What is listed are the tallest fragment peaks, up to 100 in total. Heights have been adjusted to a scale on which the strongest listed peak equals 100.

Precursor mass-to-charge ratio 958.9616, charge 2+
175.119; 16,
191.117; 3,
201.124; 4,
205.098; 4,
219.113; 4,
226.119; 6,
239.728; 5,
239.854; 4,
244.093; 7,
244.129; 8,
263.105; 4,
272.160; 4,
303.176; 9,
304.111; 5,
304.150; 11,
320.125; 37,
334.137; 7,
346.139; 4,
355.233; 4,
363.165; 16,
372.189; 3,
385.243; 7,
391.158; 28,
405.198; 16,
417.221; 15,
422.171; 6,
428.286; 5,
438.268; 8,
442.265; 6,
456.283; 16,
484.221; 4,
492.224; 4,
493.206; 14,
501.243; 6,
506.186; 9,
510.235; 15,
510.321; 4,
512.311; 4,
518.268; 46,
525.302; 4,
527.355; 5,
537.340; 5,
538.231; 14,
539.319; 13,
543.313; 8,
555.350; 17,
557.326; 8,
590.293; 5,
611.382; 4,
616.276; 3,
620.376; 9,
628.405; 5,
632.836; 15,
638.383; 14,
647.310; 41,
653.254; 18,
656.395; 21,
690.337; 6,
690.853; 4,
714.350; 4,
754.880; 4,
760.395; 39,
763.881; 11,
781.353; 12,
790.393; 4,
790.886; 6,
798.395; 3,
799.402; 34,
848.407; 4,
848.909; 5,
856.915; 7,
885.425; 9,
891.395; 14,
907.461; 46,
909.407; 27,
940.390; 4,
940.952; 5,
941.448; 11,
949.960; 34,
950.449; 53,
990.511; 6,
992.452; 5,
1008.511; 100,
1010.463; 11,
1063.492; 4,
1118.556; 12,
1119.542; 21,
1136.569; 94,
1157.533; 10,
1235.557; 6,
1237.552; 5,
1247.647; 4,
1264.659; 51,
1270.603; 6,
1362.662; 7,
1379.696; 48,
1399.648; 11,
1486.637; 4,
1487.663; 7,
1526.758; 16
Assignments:
ion	m/z
y1 +R	175.12
y2 +Q	303.18
y3 +N	417.22
y4 +T	518.27
y5 +E	647.31
y6 +L	760.40
y7 +F	907.46
y8 +T	1008.51
y9 +Q	1136.57
y10 +K	1264.66
y10^2+	632.84
y11 +D	1379.70
y11^2+	690.34
y12 +F	1526.76
y12^2+	763.88
y13^2+ +A	799.40
y14^2+ +D	856.92
y15^2+ +G	885.43
b2 +FG	205.10
b3 +D	320.13
b4 +A	391.16
b5 +F	538.23
b6 +D	653.25
b7 +K	781.35
b8 +Q	909.41
b9 +T	1010.46
b10 +F	1157.53
b11 +L	1270.60
b12 +E	1399.65
y4-NH3	501.24
y8-H2O	990.51
y9-H2O	1118.56
y9-NH3	1119.54
y10-NH3	1247.65
y11-NH3	1362.66
y12-H2O^2+	754.88
y13-H2O^2+	790.39
y13-NH3^2+	790.89
y14-NH3^2+	848.41
b8-H2O	891.40
b9-H2O	992.45
a4	363.17
a5	510.24
precursor-H2O^2+	949.96
precursor-NH3^2+	950.45
int(AF-CO)	191.12
int(AF)	219.11
int(GDA)	244.09
int(DK)	244.13
int(DAF)	334.14
int(DKQ)	372.19
y14-NH3^2+ isotope	848.91
Assignment: FGDAFDKQTFLETNQR
Assignment confidence: 0.99
Also possible: none found
Modified residues: none; Molecular formula: C85H125N23O28; Theoretical neutral mass: 1915.9064 Da; Precursor mass error: +1.2 ppm; Matched intensity: 76%; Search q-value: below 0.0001

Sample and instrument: The sample analysed here came from Maribacter sp. MAR_2009_72. The sample: strain: MAR_2009_72 (DSM 29384); material: cells; medium: HaHa_100V with 0.3 g/L casamino acids; treatment: galactose; dose: 2 g/L; time: harvest at OD600 0.25. Digested with trypsin. Acquisition details: instrument Q Exactive HF, fragmentation HCD.